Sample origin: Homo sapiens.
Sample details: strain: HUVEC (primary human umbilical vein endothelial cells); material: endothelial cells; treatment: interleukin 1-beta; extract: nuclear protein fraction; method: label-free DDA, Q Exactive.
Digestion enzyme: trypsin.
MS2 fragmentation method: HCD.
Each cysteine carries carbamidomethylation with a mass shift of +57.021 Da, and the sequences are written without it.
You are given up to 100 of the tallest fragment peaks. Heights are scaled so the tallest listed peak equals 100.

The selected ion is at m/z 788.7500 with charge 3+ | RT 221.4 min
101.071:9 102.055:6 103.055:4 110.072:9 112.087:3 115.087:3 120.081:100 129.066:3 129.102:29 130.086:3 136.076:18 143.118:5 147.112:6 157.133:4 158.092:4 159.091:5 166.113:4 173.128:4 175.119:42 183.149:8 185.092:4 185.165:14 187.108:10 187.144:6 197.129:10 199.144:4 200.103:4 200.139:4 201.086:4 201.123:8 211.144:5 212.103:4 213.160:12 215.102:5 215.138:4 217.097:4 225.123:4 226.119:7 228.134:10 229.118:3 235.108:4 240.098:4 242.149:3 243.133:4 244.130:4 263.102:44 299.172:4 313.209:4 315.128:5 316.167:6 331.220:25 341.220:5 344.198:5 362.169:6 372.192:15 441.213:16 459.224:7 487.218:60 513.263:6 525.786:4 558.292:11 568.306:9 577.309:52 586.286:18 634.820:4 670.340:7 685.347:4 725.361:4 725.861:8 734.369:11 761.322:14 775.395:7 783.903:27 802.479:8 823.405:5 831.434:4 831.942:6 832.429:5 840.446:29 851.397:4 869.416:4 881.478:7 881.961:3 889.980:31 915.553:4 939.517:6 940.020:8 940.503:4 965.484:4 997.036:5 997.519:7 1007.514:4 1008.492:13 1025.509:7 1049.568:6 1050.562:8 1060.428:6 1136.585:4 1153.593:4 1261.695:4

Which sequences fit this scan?
#1 (pyro)-QLFDVVIVQADKPSFFTDRR [secure, 99%]

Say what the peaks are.
101.071 -> imm(Q), 112.087 -> imm(R-NH3), 120.081 -> imm(F), 158.092 -> y1-NH3, 166.113 -> y2²⁺, 175.119 -> y1, 185.092 -> internal PS, 185.165 -> internal VI-CO, 187.108 -> internal DV-CO, 197.129 -> a2, 199.144 -> internal VV, 200.103 -> internal QA, 200.139 -> internal VQ-CO, 213.160 -> internal VI, 215.102 -> internal DV, 217.097 -> internal SF-H2O, 225.123 -> b2, 228.134 -> internal VQ, 235.108 -> internal SF, 244.130 -> internal DK, 263.102 -> internal FD, 299.172 -> internal VQA, 313.209 -> y2-H2O, 315.128 -> internal QAD, 331.220 -> y2, 341.220 -> internal IVQ, 344.198 -> a3, 362.169 -> internal FDV, 372.192 -> b3, 459.224 -> a4, 487.218 -> b4, 513.263 -> y8²⁺, 558.292 -> a5, 568.306 -> y9-H2O²⁺, 577.309 -> y9²⁺, 586.286 -> b5, 634.820 -> y10²⁺, 670.340 -> y11²⁺, 725.361 -> y12-H2O²⁺, 725.861 -> y12-NH3²⁺, 734.369 -> y12²⁺, 775.395 -> y13-NH3²⁺, 783.903 -> y13²⁺, 831.434 -> y14-H2O²⁺, 831.942 -> y14-H2O²⁺ 13C, 840.446 -> y14²⁺, 889.980 -> y15²⁺, 939.517 -> y16²⁺, 940.020 -> y16²⁺ 13C, 997.036 -> y17²⁺, 1007.514 -> y8-H2O, 1008.492 -> y8-NH3, 1025.509 -> y8, 1136.585 -> y9-NH3